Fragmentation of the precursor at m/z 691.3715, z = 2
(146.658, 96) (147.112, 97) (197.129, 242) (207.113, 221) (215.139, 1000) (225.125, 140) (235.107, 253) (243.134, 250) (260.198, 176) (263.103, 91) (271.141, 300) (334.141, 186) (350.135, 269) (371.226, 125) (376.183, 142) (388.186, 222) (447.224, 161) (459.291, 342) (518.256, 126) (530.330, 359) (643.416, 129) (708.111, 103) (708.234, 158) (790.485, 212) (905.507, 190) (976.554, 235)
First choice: ELYADFIAAQIK (confidence 0.99)
Modified residues: none | Error: -0.3 ppm | Bonds covered: 9 of 11 | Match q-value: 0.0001 | Organism: Homo sapiens | Measured neutral mass: 1380.728 Da
Assigned peaks: 147.112 y1; 260.198 y2; 459.291 y4; 530.330 y5; 643.416 y6; 790.485 y7; 905.507 y8; 976.554 y9; 243.134 b2; 371.226 y3-NH3; 225.125 b2-H2O; 388.186 b3-H2O; 215.139 a2; 207.113 internal-YA-CO; 235.107 internal-YA; 263.103 internal-DF; 271.141 internal-AAQ; 334.141 internal-ADF; 350.135 internal-YAD; 447.224 internal-ADFI

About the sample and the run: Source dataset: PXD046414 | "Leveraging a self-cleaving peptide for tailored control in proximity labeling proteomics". Species of origin: Homo sapiens. Conditions of this sample: material: cells; extract: streptavidin pull-down of biotinylated proteins. Digested with trypsin. Which instrument? Q Exactive HF. Fragment peaks have been charge-reduced to 1+ wherever their charge could be determined.